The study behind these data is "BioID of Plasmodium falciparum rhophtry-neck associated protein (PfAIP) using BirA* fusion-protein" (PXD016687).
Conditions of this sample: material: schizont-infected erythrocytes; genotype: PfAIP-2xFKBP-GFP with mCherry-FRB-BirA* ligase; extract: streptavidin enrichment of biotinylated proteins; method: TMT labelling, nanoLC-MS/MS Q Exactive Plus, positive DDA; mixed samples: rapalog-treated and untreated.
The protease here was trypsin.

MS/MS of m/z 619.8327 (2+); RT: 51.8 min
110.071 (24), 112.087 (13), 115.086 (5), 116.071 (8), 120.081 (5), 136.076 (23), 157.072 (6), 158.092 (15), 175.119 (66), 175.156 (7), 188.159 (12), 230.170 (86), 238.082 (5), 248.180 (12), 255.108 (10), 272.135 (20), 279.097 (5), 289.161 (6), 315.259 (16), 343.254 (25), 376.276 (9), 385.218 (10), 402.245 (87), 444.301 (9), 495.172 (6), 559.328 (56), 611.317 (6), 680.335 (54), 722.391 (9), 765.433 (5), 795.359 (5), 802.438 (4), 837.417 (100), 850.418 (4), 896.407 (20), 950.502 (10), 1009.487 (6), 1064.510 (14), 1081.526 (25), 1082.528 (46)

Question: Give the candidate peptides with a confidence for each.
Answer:
* (tmt)-LTDYDINR, 0.99

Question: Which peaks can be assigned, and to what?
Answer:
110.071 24 ?
112.087 13 Imm-R-NH3
115.086 5 ?
116.071 8 ?
120.081 5 ?
136.076 23 Imm-Y
157.072 6 ?
158.092 15 y1-NH3
175.119 66 y1
175.156 7 ?
188.159 12 ?
230.170 86 tag ion
238.082 5 ?
248.180 12 ?
255.108 10 ?
272.135 20 y2-NH3
279.097 5 DY internal
289.161 6 y2
315.259 16 a1
343.254 25 b1
376.276 9 ?
385.218 10 y3-NH3
402.245 87 y3
444.301 9 b2
495.172 6 TDYD internal
559.328 56 b3
611.317 6 prec-NH3++
680.335 54 y5
722.391 9 b4
765.433 5 ?
795.359 5 y6
802.438 4 ?
837.417 100 b5
850.418 4 ?
896.407 20 y7
950.502 10 b6
1009.487 6 ?
1064.510 14 ?
1081.526 25 ?
1082.528 46 ?

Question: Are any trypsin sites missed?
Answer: None.

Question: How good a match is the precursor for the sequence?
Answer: Theory gives m/z 619.8326; the error is then +0.2 ppm.